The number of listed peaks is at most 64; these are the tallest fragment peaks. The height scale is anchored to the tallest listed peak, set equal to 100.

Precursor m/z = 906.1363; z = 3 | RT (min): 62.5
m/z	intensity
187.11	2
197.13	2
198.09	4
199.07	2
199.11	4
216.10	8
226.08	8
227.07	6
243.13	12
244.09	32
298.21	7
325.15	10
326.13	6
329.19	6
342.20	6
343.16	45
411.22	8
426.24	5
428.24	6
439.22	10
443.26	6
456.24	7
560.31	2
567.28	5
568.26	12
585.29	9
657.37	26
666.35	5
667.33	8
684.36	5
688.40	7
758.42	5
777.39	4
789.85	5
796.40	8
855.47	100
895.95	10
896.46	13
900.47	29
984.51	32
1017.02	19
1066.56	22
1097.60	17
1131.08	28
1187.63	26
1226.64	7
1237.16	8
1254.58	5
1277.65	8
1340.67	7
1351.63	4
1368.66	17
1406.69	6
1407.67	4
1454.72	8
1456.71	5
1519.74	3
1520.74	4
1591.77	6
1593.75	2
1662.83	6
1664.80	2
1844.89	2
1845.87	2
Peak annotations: {"y5": 560.31, "y6 +P": 657.37, "y6 2+": 329.19, "y7 +T": 758.42, "y8 +P": 855.47, "y8 2+": 428.24, "y9 +E": 984.51, "y10 +L": 1097.60, "y11 +E": 1226.64, "y12 +N": 1340.67, "y13 +N": 1454.72, "y14 +H": 1591.77, "y14 2+": 796.40, "y15 +A": 1662.83, "y16 2+ +K": 895.95, "y18 2+ +IE": 1017.02, "y19 2+ +V": 1066.56, "y20 2+ +E": 1131.08, "y21 2+ +I": 1187.63, "y22 2+ +V": 1237.16, "b2 +QD": 244.09, "b3 +V": 343.16, "b4 +I": 456.24, "b5 +E": 585.29, "b6 +V": 684.36, "b2-H2O": 226.08, "b2-NH3": 227.07, "b3-H2O": 325.15, "b3-NH3": 326.13, "b4-NH3": 439.22, "b5-H2O": 567.28, "b5-NH3": 568.26, "b6-H2O": 666.35, "b6-NH3": 667.33, "b16-NH3": 1844.89, "a2": 216.10, "prec-NH3 3+": 900.47, "int. PT": 199.11, "int. IE": 243.13, "int. VIE": 342.20}
Putative peptide: QDVIEVIEKAHNNELEPTPGNTLR
Match probability: 0.99
Modifications: none; Calculated mass: 2715.3828 Da; Matched intensity: 82%; Backbone bonds with an ion: 17 of 23; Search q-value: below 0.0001; From protein: DNA-directed RNA polymerase II subunit RPB1 (Polr2a, P08775); Location: 711-734; Taxon: Mus musculus

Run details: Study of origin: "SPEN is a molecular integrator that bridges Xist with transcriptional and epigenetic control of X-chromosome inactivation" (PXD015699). Taxonomy: Mus musculus. The enzyme used for digestion was trypsin. Spectra from Q Exactive HF-X, fragmentation method HCD.